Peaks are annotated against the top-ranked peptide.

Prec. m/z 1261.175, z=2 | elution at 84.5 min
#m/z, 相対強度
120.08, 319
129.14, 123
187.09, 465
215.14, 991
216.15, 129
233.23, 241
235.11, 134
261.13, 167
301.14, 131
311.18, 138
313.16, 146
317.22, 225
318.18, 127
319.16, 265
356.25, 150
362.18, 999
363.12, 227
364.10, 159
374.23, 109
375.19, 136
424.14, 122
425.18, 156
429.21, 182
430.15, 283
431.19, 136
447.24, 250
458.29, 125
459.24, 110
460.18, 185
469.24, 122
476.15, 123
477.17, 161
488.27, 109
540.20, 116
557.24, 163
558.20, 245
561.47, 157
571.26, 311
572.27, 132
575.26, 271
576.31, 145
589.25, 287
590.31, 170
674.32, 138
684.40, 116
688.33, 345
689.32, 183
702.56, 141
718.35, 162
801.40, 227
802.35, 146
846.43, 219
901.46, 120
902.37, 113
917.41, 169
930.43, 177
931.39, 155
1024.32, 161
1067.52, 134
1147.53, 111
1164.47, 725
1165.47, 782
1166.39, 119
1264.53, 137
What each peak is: 362.18 -> b3; 215.14 -> b2; 1164.47 -> y10; 187.09 -> a2; 688.33 -> y6; 120.08 -> imm(F); 571.26 -> b6-H2O; 589.25 -> b6; 430.15 -> y4-NH3; 575.26 -> y5; 319.16 -> y3; 447.24 -> y4; 558.20 -> y5-NH3; 363.12 -> b3 isotope; 801.40 -> y7; 846.43 -> y16 2+; 689.32 -> y6 isotope; 429.21 -> y4-H2O; 930.43 -> y8; 557.24 -> y5-H2O; 802.35 -> y7 isotope; 674.32 -> a7; 1067.52 -> y9; 572.27 -> b6-H2O isotope; 301.14 -> y3-H2O; 129.14 -> y1-H2O; 684.40 -> b7-H2O; 1147.53 -> y10-NH3
Shortlist: {"TLFIGGLQGAANDVPHEIIQQATK": "99%"}
Modified residues: none
Monoisotopic mass: 2520.3336 Da
Share of listed intensity explained: 58%
Observed mass: 2520.335 Da

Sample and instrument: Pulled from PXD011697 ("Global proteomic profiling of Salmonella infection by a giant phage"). The sample originates from Salmonella phage SPN3US. Sample details: material: cells; medium: M9CA medium with glucose. Enzymatic digestion was performed using trypsin. The instrument used was Orbitrap Fusion Lumos. MS2 resolution: low (0.5 m/z tolerance).